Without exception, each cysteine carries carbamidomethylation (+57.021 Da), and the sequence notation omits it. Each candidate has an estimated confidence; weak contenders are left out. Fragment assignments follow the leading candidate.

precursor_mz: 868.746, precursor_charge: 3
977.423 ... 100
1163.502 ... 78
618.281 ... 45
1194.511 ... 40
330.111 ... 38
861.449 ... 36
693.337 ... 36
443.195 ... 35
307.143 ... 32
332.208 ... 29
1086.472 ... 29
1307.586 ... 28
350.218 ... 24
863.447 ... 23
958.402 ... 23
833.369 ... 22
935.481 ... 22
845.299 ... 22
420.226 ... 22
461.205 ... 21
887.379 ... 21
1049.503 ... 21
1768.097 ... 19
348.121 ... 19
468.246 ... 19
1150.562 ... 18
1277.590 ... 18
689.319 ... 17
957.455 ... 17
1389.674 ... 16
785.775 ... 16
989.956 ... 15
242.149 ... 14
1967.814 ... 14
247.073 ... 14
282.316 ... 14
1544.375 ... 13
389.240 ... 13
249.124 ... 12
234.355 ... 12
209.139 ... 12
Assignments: y2+ +CK (307.143); y3+ +L (420.226); y8+ (861.449); y10+ +GM (1049.503); y11+ +T (1150.562); b3+ +HVL (350.218); b6+ +PMD (693.337); b11+ (1194.511); b12+ +L (1307.586); b18++ (958.402); b3-H2O+ (332.208); a2+ (209.139)
Putative peptide: HVLPMDPSSDDLFTGMGDGIVLCK
Posterior probability: 0.90
Mods: only the fixed ones | Calculated monoisotopic mass: 2603.2070 Da | Bonds covered: 10 of 23 | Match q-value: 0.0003 | Protein match: Lymphocyte cytosolic protein 1 (L-plastin) (LCP1, A0A671TQQ4) | Organism: Sparus aurata | Residues the ladder does not order: H1-L3, P4-D6, P7-D11, G15-M16, G17-D18, G19-V21, C23-K24

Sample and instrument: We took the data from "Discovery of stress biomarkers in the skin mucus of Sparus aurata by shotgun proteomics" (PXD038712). The material is from Sparus aurata. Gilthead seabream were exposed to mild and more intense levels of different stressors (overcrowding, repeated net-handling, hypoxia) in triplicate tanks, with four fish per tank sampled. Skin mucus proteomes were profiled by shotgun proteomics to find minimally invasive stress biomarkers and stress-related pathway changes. Conditions of this sample: material: skin mucus; treatment: hypoxia. Proteins were digested with trypsin. Spectrometer: Q Exactive.